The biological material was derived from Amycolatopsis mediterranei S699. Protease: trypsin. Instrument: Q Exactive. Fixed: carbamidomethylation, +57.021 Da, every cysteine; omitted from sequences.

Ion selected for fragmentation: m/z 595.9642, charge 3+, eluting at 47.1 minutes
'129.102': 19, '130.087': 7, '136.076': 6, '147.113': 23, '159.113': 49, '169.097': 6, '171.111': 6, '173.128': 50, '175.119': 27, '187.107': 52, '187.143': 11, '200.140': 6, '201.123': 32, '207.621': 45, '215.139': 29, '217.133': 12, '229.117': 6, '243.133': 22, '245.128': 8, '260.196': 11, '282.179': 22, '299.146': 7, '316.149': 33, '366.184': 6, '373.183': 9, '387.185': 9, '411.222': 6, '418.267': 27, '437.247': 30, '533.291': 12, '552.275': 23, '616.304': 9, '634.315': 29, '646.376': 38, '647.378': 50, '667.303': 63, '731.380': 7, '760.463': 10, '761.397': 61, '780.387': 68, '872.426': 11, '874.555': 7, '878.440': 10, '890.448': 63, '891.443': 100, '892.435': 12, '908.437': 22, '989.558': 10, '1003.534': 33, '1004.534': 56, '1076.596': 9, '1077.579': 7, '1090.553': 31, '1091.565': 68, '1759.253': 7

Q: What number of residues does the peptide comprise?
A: Peptide length = 15 residues.

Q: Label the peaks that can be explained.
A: y1 175.119; y3 437.247; y4 552.275; y5 667.303; y6 780.387; y7 908.437; b2 200.140; b6 634.315; b7 731.380; b7^2 366.184; b8 878.440; y7-18 890.448; b6-18 616.304; internal-PFQ 373.183; Y immonium 136.076

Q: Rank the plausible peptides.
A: AKDFTAPFQIDDYVR (99%)
Probably mixed in: VSLEDLDSALK/2 at m/z 595.32, with y1 147.113; b2 187.107; y2 260.196; y4 418.267; y5 533.291; y6 646.376; y7 761.397; y9 1003.534; y10 1090.553